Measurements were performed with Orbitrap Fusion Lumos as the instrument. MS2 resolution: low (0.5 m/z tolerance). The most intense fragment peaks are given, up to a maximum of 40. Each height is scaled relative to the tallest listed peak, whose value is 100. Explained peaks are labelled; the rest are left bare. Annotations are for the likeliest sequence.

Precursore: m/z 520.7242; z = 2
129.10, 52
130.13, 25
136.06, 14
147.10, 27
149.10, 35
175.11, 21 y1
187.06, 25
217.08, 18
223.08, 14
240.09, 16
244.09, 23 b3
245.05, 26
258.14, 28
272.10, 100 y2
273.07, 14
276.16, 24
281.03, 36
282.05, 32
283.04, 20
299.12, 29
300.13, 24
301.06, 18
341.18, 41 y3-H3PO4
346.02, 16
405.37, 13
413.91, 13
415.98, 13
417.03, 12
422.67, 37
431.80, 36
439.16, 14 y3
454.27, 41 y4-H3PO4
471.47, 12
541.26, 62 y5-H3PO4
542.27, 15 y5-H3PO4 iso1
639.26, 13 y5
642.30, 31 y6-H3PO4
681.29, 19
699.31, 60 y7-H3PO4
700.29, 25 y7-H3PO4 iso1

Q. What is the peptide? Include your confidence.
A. GGEGTSLS[Phospho]PR, very high

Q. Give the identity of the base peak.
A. m/z 272.10 is labelled y2, which refers to the last 2 residues (PR), charge 1+.